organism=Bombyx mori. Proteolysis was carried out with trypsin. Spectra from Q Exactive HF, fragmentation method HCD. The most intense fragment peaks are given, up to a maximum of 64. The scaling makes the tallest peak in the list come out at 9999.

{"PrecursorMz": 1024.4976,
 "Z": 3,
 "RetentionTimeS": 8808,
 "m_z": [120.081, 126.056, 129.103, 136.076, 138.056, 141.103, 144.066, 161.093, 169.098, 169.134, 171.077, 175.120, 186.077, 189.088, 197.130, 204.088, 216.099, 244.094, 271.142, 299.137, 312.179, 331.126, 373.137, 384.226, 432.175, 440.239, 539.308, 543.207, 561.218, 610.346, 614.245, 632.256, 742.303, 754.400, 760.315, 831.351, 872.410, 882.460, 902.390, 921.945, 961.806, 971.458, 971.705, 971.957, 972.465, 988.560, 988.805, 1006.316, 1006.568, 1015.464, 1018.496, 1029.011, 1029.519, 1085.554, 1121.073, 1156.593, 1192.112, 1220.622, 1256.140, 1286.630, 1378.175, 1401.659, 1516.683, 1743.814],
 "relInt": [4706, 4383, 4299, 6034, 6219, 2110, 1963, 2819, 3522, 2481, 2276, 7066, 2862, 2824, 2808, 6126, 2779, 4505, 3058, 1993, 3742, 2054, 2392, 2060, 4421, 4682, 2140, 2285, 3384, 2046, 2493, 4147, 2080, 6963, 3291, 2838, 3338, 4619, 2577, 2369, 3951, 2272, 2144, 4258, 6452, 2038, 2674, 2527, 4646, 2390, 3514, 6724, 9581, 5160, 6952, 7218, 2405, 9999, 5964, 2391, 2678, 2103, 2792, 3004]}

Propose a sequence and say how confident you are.
#1 TSQDEAGAAAILTVNLDDEQFQGSAVQHR | 99%

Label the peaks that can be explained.
immonium F 120.081
a2 161.093
b2-H2O 171.077
y1 175.120
b2 189.088
SQ internal 216.099
QD internal 244.094
AGAA internal 271.142
b3-H2O 299.137
y2 312.179
SQD internal 331.126
QDE internal 373.137
b4 432.175
y3 440.239
y4 539.308
b5-H2O 543.207
b5 561.218
y5 610.346
b6-H2O 614.245
b6 632.256
b8-H2O 742.303
y7 754.400
b8 760.315
b9 831.351
y15++ 872.410
y8 882.460
b10 902.390
y16++ 921.945
y27+++ 961.806
y17++ 972.465
prec-H2O+++ 1018.496
y18++ 1029.011
y9 1029.519
y19++ 1085.554
y20++ 1121.073
y21++ 1156.593
y22++ 1192.112
y23++ 1220.622
y24++ 1256.140
y11 1286.630
y26++ 1378.175
y12 1401.659
y13 1516.683
y15 1743.814